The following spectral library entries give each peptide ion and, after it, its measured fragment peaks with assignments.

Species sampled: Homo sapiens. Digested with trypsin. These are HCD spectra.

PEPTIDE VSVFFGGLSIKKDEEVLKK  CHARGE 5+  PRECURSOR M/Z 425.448
120.081: 100 Imm-F
129.102: 38 y1-H2O
417.747: 28
268.166: 17 b3-H2O
147.113: 15 y1
515.306: 11 y14+++
130.086: 10 y1-NH3
159.113: 9 a2
582.301: 9
393.249: 9
143.118: 8 int. GL-CO
286.175: 8 b3
658.892: 8 y11++
294.181: 7
203.102: 7
175.119: 7
136.076: 6
187.107: 6 b2
201.123: 6 int. LS
558.838: 6 y9++
173.128: 6 int. LS-CO
439.597: 6 y11+++
577.367: 5
405.249: 5 a4
242.150: 5
496.299: 4 y13+++
509.305: 4
231.117: 4
219.149: 4
506.329: 4
242.185: 4 int. IK
772.450: 4 y14++
231.096: 3
433.243: 3 b4
531.321: 3
123.080: 3
275.207: 3 y2
415.232: 3 b4-H2O
844.512: 3
541.313: 3
435.234: 3
521.831: 3
267.149: 3
102.055: 3 Imm-E
270.145: 3
442.242: 3
170.059: 3
171.148: 3
516.297: 3
103.055: 3
427.231: 2
644.398: 2
171.112: 2 int. GL
157.134: 2
110.071: 2
197.128: 2
988.556: 2 y8
169.098: 2 b2-H2O
130.065: 2
101.071: 2
228.134: 2 int. GGL
159.091: 2
169.085: 2
842.456: 1 y7-H2O
199.180: 1
845.526: 1
221.128: 1
183.114: 1 int. LS-H2O
443.233: 1
433.596: 1
477.624: 1
846.503: 1
422.765: 1
708.402: 1
199.145: 1
140.071: 1
104.053: 1
203.128: 1
860.464: 1 y7
233.165: 1
388.292: 1 y3
297.156: 1
133.064: 1
645.410: 1
334.175: 1 int. SVF
213.087: 1
303.212: 1
315.166: 1 int. GGLS
287.174: 1
115.050: 1 int. GG
494.785: 1 y8++
259.107: 1
549.830: 1 y9-H2O++
How sure: very high

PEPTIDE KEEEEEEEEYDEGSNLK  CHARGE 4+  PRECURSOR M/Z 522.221
136.076: 100 Imm-Y
102.055: 68 Imm-E
518.294: 48 y5
147.113: 40 y1
183.113: 38
241.082: 38
814.329: 37
129.102: 24 y1-H2O
259.091: 23
536.238: 22
201.123: 21
251.103: 19
301.059: 19
480.007: 19
647.333: 17 y6
762.357: 17 y7
130.050: 16
279.096: 16
130.086: 14 y1-NH3
645.271: 14 b5
278.153: 13
258.143: 13 b2
211.108: 13
516.229: 13 b4
300.062: 13
213.087: 13
461.273: 12 y4
699.300: 12
774.319: 11 b6
370.128: 8
197.129: 7
159.113: 7
299.062: 7
856.401: 6
390.135: 6
629.321: 6 y6-H2O
518.230: 6
120.081: 6
262.139: 6
276.155: 6
215.139: 5
129.066: 5
260.197: 5 y2
1161.422: 5 b9
296.123: 5
352.114: 5
417.991: 5
387.189: 5 b3
903.351: 5 b7
167.056: 5
448.200: 5
245.075: 5
778.359: 5
390.188: 5
389.683: 5
388.138: 4
498.216: 4 b4-H2O
369.175: 4 b3-H2O
1012.154: 4
119.049: 4
240.135: 4 b2-H2O
812.624: 4
259.650: 4 y5++
112.076: 4
217.082: 4
110.071: 4
231.097: 4
154.260: 4
210.159: 4
115.459: 3
145.050: 3
107.697: 3
How sure: very high